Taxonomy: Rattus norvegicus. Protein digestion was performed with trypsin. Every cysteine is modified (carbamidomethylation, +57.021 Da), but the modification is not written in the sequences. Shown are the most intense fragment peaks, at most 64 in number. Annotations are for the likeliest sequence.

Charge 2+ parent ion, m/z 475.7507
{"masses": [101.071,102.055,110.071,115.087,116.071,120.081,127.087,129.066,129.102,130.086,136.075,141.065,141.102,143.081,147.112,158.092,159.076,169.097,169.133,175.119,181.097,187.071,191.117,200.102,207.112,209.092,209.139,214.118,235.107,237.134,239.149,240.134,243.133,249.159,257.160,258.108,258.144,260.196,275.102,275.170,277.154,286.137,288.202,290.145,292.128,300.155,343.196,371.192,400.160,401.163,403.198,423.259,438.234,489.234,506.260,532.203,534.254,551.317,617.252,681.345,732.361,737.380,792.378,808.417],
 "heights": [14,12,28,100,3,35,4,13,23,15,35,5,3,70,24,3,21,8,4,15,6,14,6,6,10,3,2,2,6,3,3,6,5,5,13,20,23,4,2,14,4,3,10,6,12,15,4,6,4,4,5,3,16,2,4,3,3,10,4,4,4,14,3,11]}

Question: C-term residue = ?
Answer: Lysine, written K.

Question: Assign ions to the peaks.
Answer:
147.112 → y1 +K
275.170 → y2 +Q
438.234 → y3 +Y
551.317 → y4 +L
737.380 → y6 +GE
808.417 → y7 +A
143.081 → b2 +AA
214.118 → b3 +A
129.102 → y1-H2O
130.086 → y1-NH3
257.160 → y2-H2O
258.144 → y2-NH3
115.087 → a2
129.066 → internal-AG
159.076 → internal-GE-CO
187.071 → internal-GE
200.102 → internal-AAG
243.133 → internal-EL
249.159 → internal-LY-CO
258.108 → internal-AGE
277.154 → internal-LY
292.128 → internal-YQ
300.155 → internal-GEL
371.192 → internal-AGEL
534.254 → internal-ELYQ
101.071 → immonium Q
102.055 → immonium E
136.075 → immonium Y

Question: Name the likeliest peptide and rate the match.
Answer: AAAGELYQK (firm, 99%)

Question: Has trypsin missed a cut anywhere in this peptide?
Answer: The peptide contains none.

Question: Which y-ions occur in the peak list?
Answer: y1, y2, y3, y4, y6 and y7.